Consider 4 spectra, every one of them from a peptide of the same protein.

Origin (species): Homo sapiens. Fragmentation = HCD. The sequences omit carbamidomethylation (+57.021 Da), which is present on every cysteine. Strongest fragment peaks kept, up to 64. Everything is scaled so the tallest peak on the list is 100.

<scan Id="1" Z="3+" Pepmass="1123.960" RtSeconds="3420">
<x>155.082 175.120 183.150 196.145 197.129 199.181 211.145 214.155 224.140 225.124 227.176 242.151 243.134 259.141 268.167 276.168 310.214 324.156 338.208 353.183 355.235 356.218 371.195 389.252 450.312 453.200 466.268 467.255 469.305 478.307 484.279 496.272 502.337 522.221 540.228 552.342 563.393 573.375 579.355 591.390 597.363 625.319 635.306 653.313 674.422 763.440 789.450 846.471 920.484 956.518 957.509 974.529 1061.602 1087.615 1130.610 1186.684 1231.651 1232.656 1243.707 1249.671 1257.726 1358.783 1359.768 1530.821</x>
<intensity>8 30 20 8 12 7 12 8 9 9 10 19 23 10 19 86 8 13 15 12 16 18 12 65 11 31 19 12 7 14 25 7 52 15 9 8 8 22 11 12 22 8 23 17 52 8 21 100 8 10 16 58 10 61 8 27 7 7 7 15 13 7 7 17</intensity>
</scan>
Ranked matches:
1) QLLELPPEESLPLGPLLGDTAVIQGDTALITR (0.99)
Peak labels: int(GP) 155.082, y1 175.120, int(LP-CO) 183.150, int(LL-CO) 199.181, int(LP) 211.145, a2 214.155, b2-H2O 224.140, b2-NH3 225.124, int(LL) 227.176, b2 242.151, int(LE) 243.134, y2-NH3 259.141, int(PLG) 268.167, y2 276.168, int(PPE) 324.156, b3-NH3 338.208, b3 355.235, int(LLE) 356.218, y3 389.252, int(PPEE) 453.200, b4-H2O 466.268, b4-NH3 467.255, int(LLEL) 469.305, int(PLGPL) 478.307, b4 484.279, y4 502.337, y5 573.375, b5-H2O 579.355, int(PLGPLL) 591.390, b5 597.363, int(PPEESL) 653.313, y6 674.422, y7 789.450, y8 846.471, y9-H2O 956.518, y9-NH3 957.509, y9 974.529, y10 1087.615, y11 1186.684, b11-H2O 1231.651, b11-NH3 1232.656, b11 1249.671, y12 1257.726, y15 1530.821

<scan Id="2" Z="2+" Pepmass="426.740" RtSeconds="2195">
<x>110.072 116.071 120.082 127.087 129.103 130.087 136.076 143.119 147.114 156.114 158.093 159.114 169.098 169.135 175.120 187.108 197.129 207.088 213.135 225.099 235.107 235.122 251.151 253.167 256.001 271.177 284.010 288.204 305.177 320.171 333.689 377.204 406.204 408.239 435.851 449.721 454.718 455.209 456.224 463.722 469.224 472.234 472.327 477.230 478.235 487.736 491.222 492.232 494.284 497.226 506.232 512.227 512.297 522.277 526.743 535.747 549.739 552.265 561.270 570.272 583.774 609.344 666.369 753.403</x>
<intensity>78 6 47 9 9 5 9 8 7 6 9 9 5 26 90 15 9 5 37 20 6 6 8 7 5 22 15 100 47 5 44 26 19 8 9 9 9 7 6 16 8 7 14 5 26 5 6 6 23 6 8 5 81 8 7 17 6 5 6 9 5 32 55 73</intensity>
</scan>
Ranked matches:
1) VSGPSHLR (0.99)
Peak labels: immonium H 110.072, y1-NH3 158.093, a2 159.114, b2-H2O 169.098, y1 175.120, b2 187.108, int(SH-H2O) 207.088, int(SH) 225.099, int(HL) 251.151, y2-NH3 271.177, y2 288.204, y5++ 305.177, y6++ 333.689, y7++ 377.204, y3-NH3 408.239, y4-H2O 494.284, y4 512.297, y5 609.344, y6 666.369, y7 753.403

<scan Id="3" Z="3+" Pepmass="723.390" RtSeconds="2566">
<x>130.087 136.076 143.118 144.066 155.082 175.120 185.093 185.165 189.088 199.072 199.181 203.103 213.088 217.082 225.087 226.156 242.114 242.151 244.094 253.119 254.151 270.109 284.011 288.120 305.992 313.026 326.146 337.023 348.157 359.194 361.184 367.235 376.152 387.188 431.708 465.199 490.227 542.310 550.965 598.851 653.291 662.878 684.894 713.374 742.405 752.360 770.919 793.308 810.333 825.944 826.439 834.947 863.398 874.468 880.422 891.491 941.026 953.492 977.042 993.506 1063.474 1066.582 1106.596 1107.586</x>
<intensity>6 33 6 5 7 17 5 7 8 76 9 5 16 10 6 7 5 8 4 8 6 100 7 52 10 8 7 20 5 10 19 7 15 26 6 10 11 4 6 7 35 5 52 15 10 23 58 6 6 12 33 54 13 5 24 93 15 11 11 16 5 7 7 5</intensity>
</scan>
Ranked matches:
1) DTAVIQGDTALITRPWSPAR (0.99)
Peak labels: y1 175.120, int(SP) 185.093, a2 189.088, b2-H2O 199.072, b2 217.082, int(IQ) 242.151, b3-H2O 270.109, b3 288.120, a4 359.194, b4 387.188, y9++ 542.310, y10++ 598.851, y12++ 684.894, y6 713.374, y13++ 742.405, y14++ 770.919, y15-H2O++ 825.944, y15-NH3++ 826.439, y15++ 834.947, y16++ 891.491, y17++ 941.026, y8-NH3 953.492, y9-NH3 1066.582

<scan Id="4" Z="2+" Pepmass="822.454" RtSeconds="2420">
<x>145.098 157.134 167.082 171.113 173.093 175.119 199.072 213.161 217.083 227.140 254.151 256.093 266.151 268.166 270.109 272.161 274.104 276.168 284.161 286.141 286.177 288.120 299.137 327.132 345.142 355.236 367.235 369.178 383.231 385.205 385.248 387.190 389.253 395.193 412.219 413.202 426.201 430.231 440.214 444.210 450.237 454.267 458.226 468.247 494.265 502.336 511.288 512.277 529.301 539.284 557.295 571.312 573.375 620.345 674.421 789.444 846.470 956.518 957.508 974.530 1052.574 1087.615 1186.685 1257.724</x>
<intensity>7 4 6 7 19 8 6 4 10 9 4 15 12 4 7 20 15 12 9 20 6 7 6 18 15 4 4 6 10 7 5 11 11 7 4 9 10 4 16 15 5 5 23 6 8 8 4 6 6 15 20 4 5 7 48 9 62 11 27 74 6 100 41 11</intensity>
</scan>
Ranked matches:
1) LGDTAVIQGDTALITR (0.99)
Peak labels: int(TA-CO) 145.098, b2 171.113, int(TA) 173.093, y1 175.119, int(DT-H2O) 199.072, int(VI) 213.161, int(DT) 217.083, int(TAV-H2O) 254.151, int(GDT-H2O) 256.093, int(TAL-H2O) 268.166, int(DTA-H2O) 270.109, int(TAV) 272.161, int(GDT) 274.104, y2 276.168, b3 286.141, int(TAL) 286.177, int(DTA) 288.120, int(GDTA) 345.142, b4-H2O 369.178, int(TAVI) 385.248, b4 387.190, y3 389.253, a5 430.231, b5-H2O 440.214, b5 458.226, y4 502.336, a6 529.301, b6-H2O 539.284, b6 557.295, y5 573.375, y6 674.421, y7 789.444, y8 846.470, y9-H2O 956.518, y9-NH3 957.508, y9 974.530, y10 1087.615, y11 1186.685, y12 1257.724

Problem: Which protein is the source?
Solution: Putative hydrolase DDAH2 (DDAH2, O95865).

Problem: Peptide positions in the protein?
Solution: QLLELPPEESLPLGPLLGDTAVIQGDTALITR (59-90), LGDTAVIQGDTALITR (75-90), DTAVIQGDTALITRPWSPAR (77-96), VSGPSHLR (166-173).

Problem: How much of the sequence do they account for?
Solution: They account for 46 of the protein's 285 residues (16%).